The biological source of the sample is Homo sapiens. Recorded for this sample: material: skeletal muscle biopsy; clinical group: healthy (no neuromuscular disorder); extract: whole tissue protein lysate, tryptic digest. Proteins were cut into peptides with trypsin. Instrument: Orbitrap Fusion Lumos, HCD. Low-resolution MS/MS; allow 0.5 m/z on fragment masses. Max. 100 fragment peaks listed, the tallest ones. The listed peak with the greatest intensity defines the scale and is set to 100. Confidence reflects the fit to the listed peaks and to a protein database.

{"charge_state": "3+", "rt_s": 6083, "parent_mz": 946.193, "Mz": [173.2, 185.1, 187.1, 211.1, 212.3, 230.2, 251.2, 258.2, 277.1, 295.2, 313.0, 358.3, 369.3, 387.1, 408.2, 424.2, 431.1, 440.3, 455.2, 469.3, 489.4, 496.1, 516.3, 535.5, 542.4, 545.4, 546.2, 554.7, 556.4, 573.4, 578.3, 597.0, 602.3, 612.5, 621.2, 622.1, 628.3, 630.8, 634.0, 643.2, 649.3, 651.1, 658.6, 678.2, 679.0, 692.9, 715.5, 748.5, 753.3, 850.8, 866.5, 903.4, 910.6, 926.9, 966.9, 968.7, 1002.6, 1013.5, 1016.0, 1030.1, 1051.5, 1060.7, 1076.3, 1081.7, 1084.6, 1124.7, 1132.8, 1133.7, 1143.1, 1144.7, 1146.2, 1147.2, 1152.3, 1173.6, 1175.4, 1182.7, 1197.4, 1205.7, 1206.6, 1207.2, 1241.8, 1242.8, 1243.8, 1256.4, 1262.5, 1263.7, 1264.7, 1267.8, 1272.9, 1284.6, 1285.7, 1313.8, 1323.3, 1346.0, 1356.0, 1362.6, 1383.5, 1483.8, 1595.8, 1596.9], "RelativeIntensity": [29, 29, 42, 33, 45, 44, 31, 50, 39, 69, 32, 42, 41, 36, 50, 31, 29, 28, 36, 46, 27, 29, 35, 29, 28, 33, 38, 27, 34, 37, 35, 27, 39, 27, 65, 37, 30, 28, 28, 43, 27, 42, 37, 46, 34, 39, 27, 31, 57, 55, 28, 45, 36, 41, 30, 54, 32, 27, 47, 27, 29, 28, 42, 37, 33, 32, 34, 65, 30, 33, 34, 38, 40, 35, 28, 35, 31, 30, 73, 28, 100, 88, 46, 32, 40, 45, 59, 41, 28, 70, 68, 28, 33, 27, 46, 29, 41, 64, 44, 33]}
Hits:
  NPTLFIFAENDVVIPLKDVSLLTQK plus a sodium ion in place of a proton (+21.982 Da), site not determined	probable
From protein: Carboxymethylenebutenolidase homolog (CMBL, Q96DG6)
Location: 169-193
Species: Homo sapiens
Annotated peaks: y11 1241.8, y11 13C 1242.8, y21^2+ 1206.6, b11 1284.6, b3-H2O 295.2, b11 13C 1285.7, y12^2+ 678.2, b16^2+ or y8 903.4, b14 1595.8, y19^2+ 1076.3, y5 or y16^3+ 602.3, b5 573.4, y20^2+ 1132.8, y10 1144.7, b14 13C 1596.9, y18^2+ 1002.6, b23-H2O^2+ 1272.9, b24^2+ 1346.0, y4 489.4